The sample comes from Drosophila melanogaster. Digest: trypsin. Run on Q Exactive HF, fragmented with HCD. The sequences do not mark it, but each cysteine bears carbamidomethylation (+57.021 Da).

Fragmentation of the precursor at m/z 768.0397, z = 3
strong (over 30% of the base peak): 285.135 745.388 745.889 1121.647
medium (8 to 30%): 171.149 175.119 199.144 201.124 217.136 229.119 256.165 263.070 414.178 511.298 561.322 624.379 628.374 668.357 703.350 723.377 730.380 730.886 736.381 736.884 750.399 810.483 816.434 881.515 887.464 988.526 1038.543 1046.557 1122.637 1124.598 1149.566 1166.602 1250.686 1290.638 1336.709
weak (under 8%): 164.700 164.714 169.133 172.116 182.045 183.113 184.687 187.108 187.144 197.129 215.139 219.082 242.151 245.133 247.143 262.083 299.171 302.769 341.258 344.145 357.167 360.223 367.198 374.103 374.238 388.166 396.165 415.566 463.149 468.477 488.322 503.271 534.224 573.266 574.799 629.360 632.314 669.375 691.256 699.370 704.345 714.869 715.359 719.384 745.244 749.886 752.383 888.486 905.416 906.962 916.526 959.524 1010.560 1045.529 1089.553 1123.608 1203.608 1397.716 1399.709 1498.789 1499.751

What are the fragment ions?
1124.598	y10+
201.124	a2+
810.483	y7+
881.515	y8+
511.298	y4+
624.379	y5+
229.119	b2+
1397.716	y12+
344.145	b3+
749.886	y13++
691.256	b6+
374.238	y3+
1010.560	y9+
699.370	y12++

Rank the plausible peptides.
VEDM[Oxidation]AELTCLNEASVLHNIK [confident]

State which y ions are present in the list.
y3, y4, y5, y7, y8, y9, y10, y12 and y13.

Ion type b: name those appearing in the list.
b2, b3 and b6.